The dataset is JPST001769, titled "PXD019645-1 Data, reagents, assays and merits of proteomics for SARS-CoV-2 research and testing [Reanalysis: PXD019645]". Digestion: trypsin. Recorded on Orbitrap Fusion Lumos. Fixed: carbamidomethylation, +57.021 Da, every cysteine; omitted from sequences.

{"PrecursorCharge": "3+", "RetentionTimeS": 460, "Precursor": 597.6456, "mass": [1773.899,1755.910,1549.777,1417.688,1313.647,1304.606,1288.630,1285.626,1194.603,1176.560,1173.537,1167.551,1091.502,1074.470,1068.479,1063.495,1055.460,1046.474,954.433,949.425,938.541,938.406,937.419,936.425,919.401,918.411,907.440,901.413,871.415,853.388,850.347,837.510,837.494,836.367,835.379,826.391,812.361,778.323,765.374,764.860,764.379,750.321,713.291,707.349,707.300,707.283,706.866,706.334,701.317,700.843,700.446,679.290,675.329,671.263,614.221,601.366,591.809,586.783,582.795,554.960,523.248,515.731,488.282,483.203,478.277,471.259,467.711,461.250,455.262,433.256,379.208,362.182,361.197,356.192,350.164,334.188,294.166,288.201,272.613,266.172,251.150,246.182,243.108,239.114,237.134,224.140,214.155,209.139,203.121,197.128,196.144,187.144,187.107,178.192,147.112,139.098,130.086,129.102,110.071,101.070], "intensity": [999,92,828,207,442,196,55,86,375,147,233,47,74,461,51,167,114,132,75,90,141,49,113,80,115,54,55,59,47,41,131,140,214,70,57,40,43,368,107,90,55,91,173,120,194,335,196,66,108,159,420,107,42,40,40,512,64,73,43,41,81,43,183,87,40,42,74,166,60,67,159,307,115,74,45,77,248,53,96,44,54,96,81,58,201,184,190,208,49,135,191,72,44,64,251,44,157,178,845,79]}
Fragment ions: y1 +K = 147.11; y2 +V = 246.18; y4 +NQ = 488.28; y5 +I = 601.37; y7 +HV = 837.49; y8 +T = 938.54; y10++ +DE = 591.81; y11 +M = 1313.65; y12++ +V = 706.87; y13 +H = 1549.78; y14+++ +L = 554.96; b3 +QLH = 379.21; b4 +V = 478.28; b7 +MDE = 853.39; b8 +T = 954.43; b9 +H = 1091.50; b12 +VIN = 1417.69; y1-H2O = 129.10; y1-NH3 = 130.09; y4-NH3 = 471.26; b2-H2O = 224.14; b3-H2O = 361.20; b3-NH3 = 362.18; b4-NH3 = 461.25; b6-H2O = 706.33; b7-H2O = 835.38; b7-NH3 = 836.37; b8-H2O = 936.43; b9-NH3 = 1074.47; b10-NH3 = 1173.54; b10-H2O++ = 586.78; b11-H2O = 1285.63; b13-H2O++ = 764.38; b13-NH3++ = 764.86; a1 = 101.07; a2 = 214.16; a9 = 1063.50; int(HV-CO) = 209.14; int(HV) = 237.13; int(TH) = 239.11; int(NQ) = 243.11; int(LH) = 251.15; int(INQ) = 356.19; int(VINQ) = 455.26; int(HVMD) = 483.20; Imm-H = 110.07
Call: QLHVMDETHVINQVK
Probability correct: 0.99
Modified residues: none
Formula: C77H127N23O24S
Theoretical neutral mass: 1789.9145 Da
Error: +0.3 ppm
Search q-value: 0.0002
Observed mass: 1789.915 Da
Residues whose order the peaks leave open: D6-E7